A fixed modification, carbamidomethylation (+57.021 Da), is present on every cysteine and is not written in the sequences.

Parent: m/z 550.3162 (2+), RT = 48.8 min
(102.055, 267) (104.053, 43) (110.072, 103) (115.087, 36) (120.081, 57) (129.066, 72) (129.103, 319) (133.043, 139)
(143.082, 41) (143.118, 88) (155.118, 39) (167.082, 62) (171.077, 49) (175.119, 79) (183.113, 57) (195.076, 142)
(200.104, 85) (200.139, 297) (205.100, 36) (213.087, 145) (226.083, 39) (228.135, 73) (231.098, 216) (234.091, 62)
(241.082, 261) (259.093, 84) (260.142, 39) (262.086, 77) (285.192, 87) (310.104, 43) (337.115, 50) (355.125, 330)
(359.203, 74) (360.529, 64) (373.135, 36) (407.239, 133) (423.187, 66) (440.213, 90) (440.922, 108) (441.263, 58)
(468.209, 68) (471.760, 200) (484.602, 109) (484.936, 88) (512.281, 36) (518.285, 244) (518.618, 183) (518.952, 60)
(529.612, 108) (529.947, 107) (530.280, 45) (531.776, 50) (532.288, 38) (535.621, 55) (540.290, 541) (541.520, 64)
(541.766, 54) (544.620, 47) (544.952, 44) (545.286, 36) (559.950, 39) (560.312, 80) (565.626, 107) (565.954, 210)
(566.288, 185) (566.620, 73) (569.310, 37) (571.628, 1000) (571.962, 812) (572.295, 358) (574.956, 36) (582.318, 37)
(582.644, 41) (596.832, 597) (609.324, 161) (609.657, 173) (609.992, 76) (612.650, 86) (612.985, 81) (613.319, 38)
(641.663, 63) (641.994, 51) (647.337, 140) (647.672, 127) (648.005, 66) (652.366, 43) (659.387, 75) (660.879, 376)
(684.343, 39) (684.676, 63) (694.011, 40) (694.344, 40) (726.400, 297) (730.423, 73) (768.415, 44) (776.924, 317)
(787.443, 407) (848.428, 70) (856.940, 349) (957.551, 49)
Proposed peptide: AAGIGAVQAVSR [strong, 90%]
Modified residues: none
Elemental formula: C46H82N16O15
Calculated monoisotopic mass: 1098.6146 Da
Precursor error: +3.0 ppm
Explained intensity: 7%
Bond coverage: 7 of 11
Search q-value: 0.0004
Precursor neutral mass: 1098.618 Da
Interpreted peaks: 115.09 a2 | 143.08 b2 | 175.12 y1 | 200.10 b3 | 560.31 y5 | 659.39 y6 | 730.42 y7 | 787.44 y8 | 957.55 y10

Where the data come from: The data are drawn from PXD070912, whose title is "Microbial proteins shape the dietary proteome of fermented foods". Experimental condition: material: tempeh; extract: SDS lysate, S-Trap tryptic peptides. The protease here was trypsin. Fragmentation was carried out by HCD, with Orbitrap Exploris 480 as the instrument.